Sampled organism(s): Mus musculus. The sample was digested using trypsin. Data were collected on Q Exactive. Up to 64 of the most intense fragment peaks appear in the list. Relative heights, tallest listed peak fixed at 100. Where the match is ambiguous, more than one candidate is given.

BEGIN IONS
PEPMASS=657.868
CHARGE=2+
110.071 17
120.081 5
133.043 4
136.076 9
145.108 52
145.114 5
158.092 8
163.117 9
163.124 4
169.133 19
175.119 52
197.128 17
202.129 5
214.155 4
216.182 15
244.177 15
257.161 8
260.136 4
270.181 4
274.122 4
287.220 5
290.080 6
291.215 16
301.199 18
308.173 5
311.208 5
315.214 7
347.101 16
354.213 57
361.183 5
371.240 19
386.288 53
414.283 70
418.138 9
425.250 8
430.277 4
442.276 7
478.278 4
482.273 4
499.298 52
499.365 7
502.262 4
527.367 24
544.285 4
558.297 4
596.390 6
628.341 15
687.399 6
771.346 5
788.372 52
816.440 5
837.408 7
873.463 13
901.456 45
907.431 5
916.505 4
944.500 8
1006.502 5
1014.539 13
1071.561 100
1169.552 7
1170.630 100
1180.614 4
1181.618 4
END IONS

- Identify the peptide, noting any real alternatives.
  1) [iTRAQ4plex]-VGLIC[Carbamidomethyl]EGAPVR 0.99

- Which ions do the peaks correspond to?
  immonium C(cam) 133.043
intact tag 145.108
y1-17 158.092
int(PV-28) 169.133
y1 175.119
int(PV) 197.128
a1 216.182
b1 244.177
y2-17 257.161
int(IC[Carbamidomethyl]) 274.122
int(C[Carbamidomethyl]E) 290.080
b2 301.199
int(C[Carbamidomethyl]EG) 347.101
y3-17 354.213
y3 371.240
a3 386.288
b3 414.283
int(C[Carbamidomethyl]EGA) 418.138
y4-17 425.250
y4 442.276
y5-17 482.273
y5 499.298
b4 527.367
y6 628.341
b5 687.399
y7-17 771.346
y7 788.372
b6 816.440
b7 873.463
y8 901.456
a8 916.505
b8 944.500
y9 1014.539
y10 1071.561

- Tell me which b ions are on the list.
  b1, b2, b3, b4, b5, b6, b7 and b8.